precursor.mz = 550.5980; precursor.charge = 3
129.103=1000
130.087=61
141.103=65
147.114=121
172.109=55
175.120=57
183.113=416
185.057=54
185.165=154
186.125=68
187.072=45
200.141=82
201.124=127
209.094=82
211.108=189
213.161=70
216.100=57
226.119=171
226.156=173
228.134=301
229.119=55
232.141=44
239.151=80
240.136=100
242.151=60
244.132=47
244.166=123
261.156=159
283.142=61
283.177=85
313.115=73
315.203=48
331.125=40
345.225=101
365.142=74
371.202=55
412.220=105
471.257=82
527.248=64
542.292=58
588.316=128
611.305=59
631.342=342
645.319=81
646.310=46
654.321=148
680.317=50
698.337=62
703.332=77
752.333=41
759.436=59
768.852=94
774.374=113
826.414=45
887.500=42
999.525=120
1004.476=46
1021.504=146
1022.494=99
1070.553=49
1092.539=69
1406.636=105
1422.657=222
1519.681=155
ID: LNDSQAPKADAQQNK plus a sodium ion in place of a proton (+21.982 Da), site not determined (0.90)
Protein: Immunoglobulin G-binding protein A (spa, P38507)
Organism: Staphylococcus aureus
Measured neutral mass: 1648.772 Da
Peak labels: 129.10 (y1-H2O), 130.09 (y1-NH3), 147.11 (y1), 200.14 (a2), 211.11 (b2-NH3), 228.13 (b2), 244.13 (y2-NH3), 261.16 (y2), 365.14 (b3), 371.20 (y3-H2O), 412.22 (int(PKAD)), 588.32 (y5), 703.33 (y6), 752.33 (b14 2+), 768.85 (y14 2+), 774.37 (y7), 999.53 (y9), 1070.55 (y10), 1422.66 (y13), 1519.68 (y14-NH3)

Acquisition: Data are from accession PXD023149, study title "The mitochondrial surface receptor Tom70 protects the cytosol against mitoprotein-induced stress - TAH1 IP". Sampled organism(s): Saccharomyces cerevisiae. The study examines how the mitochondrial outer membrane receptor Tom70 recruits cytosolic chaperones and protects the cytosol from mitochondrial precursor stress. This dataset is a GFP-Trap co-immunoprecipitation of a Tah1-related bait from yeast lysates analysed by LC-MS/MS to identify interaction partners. Sample details: material: cell lysate; extract: GFP-Trap immunoprecipitate. Enzymatic digestion was performed using trypsin. Instrument: Q Exactive HF. Fragment m/z values are singly charged equivalents where a charge could be assigned, and as recorded otherwise.